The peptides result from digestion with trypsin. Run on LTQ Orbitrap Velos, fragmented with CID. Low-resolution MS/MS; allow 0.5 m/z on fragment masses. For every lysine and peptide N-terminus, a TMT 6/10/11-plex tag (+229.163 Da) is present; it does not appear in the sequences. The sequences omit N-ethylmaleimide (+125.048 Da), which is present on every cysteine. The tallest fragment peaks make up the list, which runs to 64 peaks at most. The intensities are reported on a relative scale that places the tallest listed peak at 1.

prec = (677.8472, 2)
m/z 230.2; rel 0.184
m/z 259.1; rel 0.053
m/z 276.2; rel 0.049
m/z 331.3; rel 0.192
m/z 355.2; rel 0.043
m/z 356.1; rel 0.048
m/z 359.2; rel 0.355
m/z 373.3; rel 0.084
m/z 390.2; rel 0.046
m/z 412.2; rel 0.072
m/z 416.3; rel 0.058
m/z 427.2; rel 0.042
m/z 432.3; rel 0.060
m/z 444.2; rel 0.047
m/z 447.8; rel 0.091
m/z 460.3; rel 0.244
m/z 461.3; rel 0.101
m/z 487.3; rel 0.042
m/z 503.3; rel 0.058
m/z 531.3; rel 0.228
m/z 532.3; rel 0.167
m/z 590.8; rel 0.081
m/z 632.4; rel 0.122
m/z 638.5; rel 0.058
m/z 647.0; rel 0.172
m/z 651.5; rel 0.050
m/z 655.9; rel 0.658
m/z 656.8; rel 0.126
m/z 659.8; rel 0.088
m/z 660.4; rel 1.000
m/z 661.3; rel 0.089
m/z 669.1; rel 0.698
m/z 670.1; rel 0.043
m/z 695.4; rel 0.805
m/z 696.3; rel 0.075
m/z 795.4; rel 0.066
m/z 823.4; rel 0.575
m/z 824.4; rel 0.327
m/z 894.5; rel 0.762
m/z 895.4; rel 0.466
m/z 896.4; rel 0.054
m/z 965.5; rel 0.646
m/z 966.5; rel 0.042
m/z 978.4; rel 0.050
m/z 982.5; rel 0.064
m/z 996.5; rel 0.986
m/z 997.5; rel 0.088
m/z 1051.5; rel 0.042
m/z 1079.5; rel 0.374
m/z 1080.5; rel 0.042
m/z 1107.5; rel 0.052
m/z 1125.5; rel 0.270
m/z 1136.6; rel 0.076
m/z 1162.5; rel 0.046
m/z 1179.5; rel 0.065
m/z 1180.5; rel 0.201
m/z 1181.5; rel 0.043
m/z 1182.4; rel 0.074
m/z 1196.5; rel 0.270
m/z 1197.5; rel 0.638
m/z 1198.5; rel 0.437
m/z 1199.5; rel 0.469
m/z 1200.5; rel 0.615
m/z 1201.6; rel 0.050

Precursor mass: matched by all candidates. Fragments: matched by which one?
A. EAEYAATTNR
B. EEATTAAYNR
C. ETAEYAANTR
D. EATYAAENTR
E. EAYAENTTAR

C
Matched b and y ions per candidate: 5 for A, 5 for B, 17 for C, 12 for D and 4 for E.

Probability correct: 99%
Peak labels: b4 660.4 | y9 996.5 | y6 695.4 | b6 894.5 | parent-H2O 2+ 669.1 | b7 965.5 | b5 823.4 | y8 895.4 | b8 1079.5 | b1 359.2 | y7 824.4 | b2 460.3 | b3 531.3 | b9 1180.5 | a1 331.3 | y5 532.3 | a4 632.4 | y4 461.3 | b4 M+1 661.3 | y9 M+1 997.5 | y6 M+1 696.3 | a5 795.4 | a2 432.3 | a3 503.3 | y8 M+1 896.4 | y2-NH3 259.1 | y9-H2O 978.4 | y2 276.2 | y4-NH3 444.2 | y3 390.2 | b9-H2O 1162.5 | b9 M+1 1181.5 | b7 M+1 966.5 | b8 M+1 1080.5 | a8 1051.5